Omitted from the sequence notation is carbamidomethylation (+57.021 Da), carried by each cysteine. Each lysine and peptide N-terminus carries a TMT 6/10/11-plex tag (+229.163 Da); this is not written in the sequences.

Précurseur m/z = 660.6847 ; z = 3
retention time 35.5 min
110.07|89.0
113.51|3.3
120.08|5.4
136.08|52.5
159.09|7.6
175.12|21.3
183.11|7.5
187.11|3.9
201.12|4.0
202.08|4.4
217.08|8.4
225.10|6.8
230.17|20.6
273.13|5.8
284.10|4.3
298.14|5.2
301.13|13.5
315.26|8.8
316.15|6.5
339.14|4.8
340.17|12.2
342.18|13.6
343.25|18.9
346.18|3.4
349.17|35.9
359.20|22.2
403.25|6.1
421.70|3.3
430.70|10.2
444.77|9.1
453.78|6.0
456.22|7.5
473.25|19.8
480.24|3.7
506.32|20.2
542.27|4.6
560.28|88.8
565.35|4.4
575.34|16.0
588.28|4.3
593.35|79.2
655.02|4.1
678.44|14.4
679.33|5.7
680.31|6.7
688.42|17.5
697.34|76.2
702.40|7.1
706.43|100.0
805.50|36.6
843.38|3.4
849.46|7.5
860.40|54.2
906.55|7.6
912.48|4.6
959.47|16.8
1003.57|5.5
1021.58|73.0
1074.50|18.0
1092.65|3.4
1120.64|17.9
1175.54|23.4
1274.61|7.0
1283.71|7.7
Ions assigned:
* 706.43 = b4+
* 110.07 = H immonium
* 560.28 = y5+
* 593.35 = b3+
* 697.34 = y6+
* 1021.58 = b7+
* 860.40 = y7+
* 136.08 = Y immonium
* 805.50 = b5+
* 349.17 = y6++
* 1175.54 = y10+
* 359.20 = y3+
* 175.12 = y1+
* 230.17 = cleaved tag
* 506.32 = b2+
* 473.25 = y4+
* 343.25 = b1+
* 1074.50 = y9+
* 1120.64 = b8+
* 688.42 = b4-H2O+
* 959.47 = y8+
* 575.34 = b3-H2O+
* 678.44 = a4+
* 342.18 = y3-NH3+
* 301.13 = YH internal
* 340.17 = y6-H2O++
* 430.70 = y7++
* 315.26 = a1+
* 217.08 = TD internal
* 1283.71 = b9+
* 906.55 = b6+
* 456.22 = y4-NH3+
* 183.11 = SI-H2O internal
* 1274.61 = y11+
* 225.10 = HS internal
* 680.31 = y6-NH3+
* 316.15 = VTD internal
* 273.13 = YH-CO internal
* 679.33 = y6-H2O+
* 1003.57 = b7-H2O+
* 298.14 = VTD-H2O internal
* 339.14 = HSN internal
* 542.27 = y5-H2O+
* 565.35 = a3+
* 588.28 = y10++
* 201.12 = SI internal
* 480.24 = y8++
* 1092.65 = a8+
* 843.38 = y7-NH3+
* 421.70 = y7-H2O++
Call: IYSIVTDVYHSNPSR (99%)
Modified residues: only the fixed ones | Precursor error: +0.4 ppm | Explained intensity: 94% | Precursor neutral mass: 1979.032 Da

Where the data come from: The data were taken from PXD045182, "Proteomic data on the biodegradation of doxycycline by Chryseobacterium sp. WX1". Species: Chryseobacterium sp. P567. Recorded for this sample: strain: WX1; material: cells; time: 24 h; medium: doxycycline degradation medium. Proteins were cut into peptides with trypsin. Acquisition details: instrument Orbitrap Exploris 480, fragmentation HCD.